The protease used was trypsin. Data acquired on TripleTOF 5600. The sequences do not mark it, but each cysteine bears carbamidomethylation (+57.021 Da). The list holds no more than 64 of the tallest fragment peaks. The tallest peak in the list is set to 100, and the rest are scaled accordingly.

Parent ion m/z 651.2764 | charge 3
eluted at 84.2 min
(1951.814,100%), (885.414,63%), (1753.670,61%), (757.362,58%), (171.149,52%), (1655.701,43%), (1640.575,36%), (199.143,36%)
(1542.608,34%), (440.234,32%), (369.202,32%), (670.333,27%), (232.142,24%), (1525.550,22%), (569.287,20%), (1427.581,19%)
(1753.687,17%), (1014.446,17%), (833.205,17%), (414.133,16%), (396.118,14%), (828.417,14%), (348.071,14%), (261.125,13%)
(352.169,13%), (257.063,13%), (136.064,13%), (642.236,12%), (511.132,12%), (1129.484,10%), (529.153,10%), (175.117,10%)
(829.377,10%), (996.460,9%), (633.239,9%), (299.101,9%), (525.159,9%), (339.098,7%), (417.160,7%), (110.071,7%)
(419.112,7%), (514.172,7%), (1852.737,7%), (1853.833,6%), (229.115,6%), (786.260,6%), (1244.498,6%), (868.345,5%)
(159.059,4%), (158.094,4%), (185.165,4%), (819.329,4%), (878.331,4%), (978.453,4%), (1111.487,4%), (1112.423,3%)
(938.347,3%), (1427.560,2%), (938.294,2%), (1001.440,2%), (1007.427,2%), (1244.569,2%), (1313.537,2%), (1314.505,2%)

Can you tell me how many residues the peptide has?
It contains 19 residues.

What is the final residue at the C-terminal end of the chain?
Arginine [R].

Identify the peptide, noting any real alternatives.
{"VVIDGGS[+79.9663]DDEGASTEAHGR": 0.90}

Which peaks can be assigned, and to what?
{"110.071": "Imm-H", "158.094": "y1-NH3", "171.149": "a2", "175.117": "y1", "199.143": "b2", "229.115": "ID internal", "232.142": "y2", "352.169": "y3-NH3", "369.202": "y3", "440.234": "y4", "569.287": "y5", "670.333": "y6", "757.362": "y7", "868.345": "y17-H2O^2+", "885.414": "y9", "938.347": "b9", "996.460": "y10-H2O", "1014.446": "y10", "1111.487": "y11-H2O", "1129.484": "y11", "1244.498": "y12", "1313.537": "y13-H3PO4", "1427.581": "y15-H3PO4", "1525.550": "y15", "1542.608": "y16-H3PO4", "1640.575": "y16", "1655.701": "y17-H3PO4", "1753.670": "y17", "1852.737": "y18"}

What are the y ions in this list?
y1, y2, y3, y4, y5, y6, y7, y9, y10, y11, y12, y15, y16, y17 and y18.

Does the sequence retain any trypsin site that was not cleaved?
None.

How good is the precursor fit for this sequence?
Calc. m/z 651.2725, error +6.0 ppm.